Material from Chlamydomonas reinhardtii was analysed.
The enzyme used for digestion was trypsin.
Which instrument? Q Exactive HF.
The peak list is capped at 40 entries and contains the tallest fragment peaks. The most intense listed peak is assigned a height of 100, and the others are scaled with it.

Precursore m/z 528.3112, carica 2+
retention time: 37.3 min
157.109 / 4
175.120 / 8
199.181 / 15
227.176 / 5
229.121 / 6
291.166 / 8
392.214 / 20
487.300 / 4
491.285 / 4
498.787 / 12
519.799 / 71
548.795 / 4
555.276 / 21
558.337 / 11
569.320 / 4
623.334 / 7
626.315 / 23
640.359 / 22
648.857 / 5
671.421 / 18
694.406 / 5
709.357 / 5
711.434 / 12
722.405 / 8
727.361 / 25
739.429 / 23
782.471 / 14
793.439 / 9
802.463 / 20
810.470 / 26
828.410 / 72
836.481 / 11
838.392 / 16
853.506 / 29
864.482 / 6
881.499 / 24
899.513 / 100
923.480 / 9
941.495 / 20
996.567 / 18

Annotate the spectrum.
[(175.12, "y1"), (487.30, "y5"), (558.34, "y6"), (671.42, "y7"), (802.46, "y8"), (899.51, "y9"), (569.32, "b5"), (640.36, "b6"), (739.43, "b7"), (810.47, "b8"), (881.50, "b9"), (157.11, "y1-H2O"), (623.33, "b6-NH3"), (722.41, "b7-NH3"), (793.44, "b8-NH3"), (864.48, "b9-NH3"), (711.43, "a7"), (782.47, "a8"), (853.51, "a9"), (519.80, "prec-NH3^2+")]

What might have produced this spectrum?
RPMLAAVAAR (prob. 0.99)
Likely interfering peptide: ILTTAYTGSK, charge 2, m/z 527.79; its peaks: b2 227.18, y3 291.17, y4 392.21, y5 555.28, y6 626.32, y7 727.36, y8 828.41, y9 941.50